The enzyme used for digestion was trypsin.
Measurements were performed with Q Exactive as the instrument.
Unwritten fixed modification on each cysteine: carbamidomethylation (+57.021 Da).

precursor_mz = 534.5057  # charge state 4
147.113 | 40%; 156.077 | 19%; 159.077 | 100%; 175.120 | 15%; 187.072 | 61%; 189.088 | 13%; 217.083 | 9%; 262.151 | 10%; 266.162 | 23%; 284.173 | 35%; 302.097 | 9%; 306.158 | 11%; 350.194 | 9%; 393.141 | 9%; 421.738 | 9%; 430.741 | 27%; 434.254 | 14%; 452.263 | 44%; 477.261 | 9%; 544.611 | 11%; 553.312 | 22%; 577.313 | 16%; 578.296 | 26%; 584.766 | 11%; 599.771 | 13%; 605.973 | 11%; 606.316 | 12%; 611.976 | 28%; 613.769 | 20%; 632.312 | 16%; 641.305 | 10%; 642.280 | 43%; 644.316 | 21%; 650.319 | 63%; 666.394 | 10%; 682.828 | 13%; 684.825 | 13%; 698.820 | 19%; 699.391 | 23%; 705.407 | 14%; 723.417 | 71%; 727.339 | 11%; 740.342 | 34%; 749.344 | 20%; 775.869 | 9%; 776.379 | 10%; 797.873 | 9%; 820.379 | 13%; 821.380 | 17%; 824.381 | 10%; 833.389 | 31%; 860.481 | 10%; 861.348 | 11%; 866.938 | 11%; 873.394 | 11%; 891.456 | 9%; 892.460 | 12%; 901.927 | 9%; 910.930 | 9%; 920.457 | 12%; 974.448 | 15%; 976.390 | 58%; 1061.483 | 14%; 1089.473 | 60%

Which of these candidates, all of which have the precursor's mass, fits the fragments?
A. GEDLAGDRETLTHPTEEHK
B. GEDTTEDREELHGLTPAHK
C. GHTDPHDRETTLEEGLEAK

The answer is GEDTTEDREELHGLTPAHK, option B. b and y ions matched in the spectrum: 6 for A, 15 for B and 2 for C.

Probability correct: 99%
Marked peaks:
159.077	a2
723.417	y7
650.319	y17^3+
187.072	b2
452.263	y4
147.113	y1
284.173	y2
611.976	y16^3+
430.741	y8^2+
578.296	y15^3+
266.162	y2-18
553.312	y5
434.254	y4-18
705.407	y7-18
189.088	int. DT-28
544.611	y14^3+
306.158	int. PAH
866.938	y15^2+
666.394	y6
860.481	y8
302.097	b3
421.738	y8-18^2+
217.083	int. DT